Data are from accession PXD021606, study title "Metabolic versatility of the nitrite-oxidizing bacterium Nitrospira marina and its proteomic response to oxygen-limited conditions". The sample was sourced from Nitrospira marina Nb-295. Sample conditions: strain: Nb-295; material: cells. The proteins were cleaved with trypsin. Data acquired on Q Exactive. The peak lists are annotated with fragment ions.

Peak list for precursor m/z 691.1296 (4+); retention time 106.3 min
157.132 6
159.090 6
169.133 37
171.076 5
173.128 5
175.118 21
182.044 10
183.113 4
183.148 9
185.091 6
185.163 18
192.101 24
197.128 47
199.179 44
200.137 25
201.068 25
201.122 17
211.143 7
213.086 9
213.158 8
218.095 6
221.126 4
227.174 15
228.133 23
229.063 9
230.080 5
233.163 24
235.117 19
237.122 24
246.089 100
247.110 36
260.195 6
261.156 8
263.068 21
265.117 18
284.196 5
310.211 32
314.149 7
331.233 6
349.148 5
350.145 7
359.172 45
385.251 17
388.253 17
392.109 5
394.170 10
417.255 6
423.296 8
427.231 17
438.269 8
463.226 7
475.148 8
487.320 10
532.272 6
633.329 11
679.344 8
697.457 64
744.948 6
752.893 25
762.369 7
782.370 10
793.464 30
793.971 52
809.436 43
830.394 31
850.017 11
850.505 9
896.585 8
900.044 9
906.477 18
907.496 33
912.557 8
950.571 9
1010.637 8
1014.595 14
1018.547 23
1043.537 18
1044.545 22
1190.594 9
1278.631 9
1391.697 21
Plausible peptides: none found
Measured neutral mass: 2760.489 Da